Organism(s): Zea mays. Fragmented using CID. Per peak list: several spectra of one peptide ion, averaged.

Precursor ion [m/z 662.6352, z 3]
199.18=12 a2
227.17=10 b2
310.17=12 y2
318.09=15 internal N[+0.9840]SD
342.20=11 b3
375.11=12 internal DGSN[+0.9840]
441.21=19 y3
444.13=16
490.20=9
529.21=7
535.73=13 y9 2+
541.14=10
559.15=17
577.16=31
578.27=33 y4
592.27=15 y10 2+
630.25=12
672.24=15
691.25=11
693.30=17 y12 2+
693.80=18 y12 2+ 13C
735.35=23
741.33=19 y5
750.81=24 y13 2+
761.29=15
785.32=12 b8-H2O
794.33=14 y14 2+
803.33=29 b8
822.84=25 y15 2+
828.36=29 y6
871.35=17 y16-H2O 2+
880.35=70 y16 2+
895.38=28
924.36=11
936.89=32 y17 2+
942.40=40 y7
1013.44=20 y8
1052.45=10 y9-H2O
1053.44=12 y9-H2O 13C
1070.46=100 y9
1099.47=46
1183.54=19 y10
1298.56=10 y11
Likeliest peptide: ILDGSN[+0.9840]SDIGANSYHMYK
Certainty: firm
Runners-up: none
Modified residues: deamidation on N6
Share of listed intensity explained: 73%
Bond coverage: 16 of 17
From protein: 4-hydroxy-7-methoxy-3-oxo-3,4-dihydro-2H-1,4-benzoxazin-2-yl glucoside beta-D-glucosidase 1, chloroplastic (GLU1, P49235)
Species: Zea mays
Stretches of unproven order: Y17-K18